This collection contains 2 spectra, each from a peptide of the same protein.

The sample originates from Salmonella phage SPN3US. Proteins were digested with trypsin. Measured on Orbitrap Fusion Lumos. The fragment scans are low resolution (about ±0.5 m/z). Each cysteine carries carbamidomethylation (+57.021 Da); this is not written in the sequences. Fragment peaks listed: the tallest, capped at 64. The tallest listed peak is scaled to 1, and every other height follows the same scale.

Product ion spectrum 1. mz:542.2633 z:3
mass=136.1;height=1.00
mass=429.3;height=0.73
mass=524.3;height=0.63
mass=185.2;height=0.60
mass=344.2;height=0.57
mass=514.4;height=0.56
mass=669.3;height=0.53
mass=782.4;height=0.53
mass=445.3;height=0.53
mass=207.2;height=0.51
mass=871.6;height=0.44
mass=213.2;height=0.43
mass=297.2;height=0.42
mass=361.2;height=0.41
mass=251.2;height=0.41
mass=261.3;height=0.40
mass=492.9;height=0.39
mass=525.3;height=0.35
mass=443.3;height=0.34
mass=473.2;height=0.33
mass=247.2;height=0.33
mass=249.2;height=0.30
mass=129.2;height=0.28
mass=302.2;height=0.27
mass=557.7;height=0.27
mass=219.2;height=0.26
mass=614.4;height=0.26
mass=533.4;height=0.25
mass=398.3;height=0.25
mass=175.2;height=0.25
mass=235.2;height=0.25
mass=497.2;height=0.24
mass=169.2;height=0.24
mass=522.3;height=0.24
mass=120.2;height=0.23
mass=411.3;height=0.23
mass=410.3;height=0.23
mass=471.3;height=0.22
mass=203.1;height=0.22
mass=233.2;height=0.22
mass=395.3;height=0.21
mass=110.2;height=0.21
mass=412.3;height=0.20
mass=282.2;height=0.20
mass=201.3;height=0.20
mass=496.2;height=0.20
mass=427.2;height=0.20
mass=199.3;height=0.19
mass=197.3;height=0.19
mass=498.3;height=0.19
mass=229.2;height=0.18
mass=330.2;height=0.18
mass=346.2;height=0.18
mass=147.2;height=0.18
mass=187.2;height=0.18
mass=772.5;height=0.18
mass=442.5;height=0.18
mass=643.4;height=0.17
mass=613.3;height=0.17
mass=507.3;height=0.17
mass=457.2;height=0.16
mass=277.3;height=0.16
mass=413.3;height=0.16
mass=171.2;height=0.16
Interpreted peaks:
m/z 110.2: immonium H
m/z 136.1: immonium Y
m/z 175.2: y1+
m/z 207.2: a2+
m/z 235.2: b2+
m/z 361.2: y2+
m/z 398.3: b3+
m/z 557.7: y9++
m/z 613.3: y4+
m/z 614.4: y10++
Best match: AYYLTESAIHDWR - very high, 99%

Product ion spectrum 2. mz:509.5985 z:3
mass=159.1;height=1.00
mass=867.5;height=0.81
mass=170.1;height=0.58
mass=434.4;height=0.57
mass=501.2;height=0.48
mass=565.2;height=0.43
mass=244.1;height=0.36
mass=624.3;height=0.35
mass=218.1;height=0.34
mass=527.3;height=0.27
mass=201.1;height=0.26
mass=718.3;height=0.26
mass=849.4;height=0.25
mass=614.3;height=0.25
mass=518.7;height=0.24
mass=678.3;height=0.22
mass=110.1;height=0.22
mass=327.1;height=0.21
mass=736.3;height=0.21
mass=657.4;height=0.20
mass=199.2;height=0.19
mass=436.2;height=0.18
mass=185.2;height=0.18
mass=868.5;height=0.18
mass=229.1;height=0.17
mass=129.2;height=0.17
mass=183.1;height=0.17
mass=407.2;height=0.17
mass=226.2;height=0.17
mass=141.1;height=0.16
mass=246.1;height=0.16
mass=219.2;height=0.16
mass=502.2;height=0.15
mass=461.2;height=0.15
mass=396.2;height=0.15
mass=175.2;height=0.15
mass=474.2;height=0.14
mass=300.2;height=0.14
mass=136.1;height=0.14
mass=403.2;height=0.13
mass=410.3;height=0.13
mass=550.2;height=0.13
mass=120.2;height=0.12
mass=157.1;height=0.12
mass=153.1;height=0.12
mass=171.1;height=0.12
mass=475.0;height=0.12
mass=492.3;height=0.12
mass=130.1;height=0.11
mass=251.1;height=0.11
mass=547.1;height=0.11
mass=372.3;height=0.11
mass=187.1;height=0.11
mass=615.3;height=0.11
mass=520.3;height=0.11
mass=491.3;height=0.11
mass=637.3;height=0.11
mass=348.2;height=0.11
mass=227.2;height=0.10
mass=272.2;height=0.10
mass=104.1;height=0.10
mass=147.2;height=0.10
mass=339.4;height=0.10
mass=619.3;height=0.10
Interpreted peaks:
m/z 104.1: immonium M
m/z 110.1: immonium H
m/z 136.1: immonium Y
m/z 147.2: y1+
m/z 159.1: immonium W
m/z 218.1: a2+
m/z 226.2: y2-H2O+
m/z 244.1: y2+
m/z 246.1: b2+
m/z 407.2: y3+
m/z 434.4: y7++
m/z 474.2: b4+
m/z 520.3: y4+
m/z 527.3: y8++
m/z 657.4: y5+
m/z 867.5: y7+
m/z 868.5: y7+ isotope
Best match: NMDLWPLHLYPK - very high, 99%

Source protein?
Uncharacterized protein (SPN3US_0061, G5DEF4).

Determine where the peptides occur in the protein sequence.
AYYLTESAIHDWR (412-424), NMDLWPLHLYPK (425-436).

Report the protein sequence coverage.
25/500 residues (5%).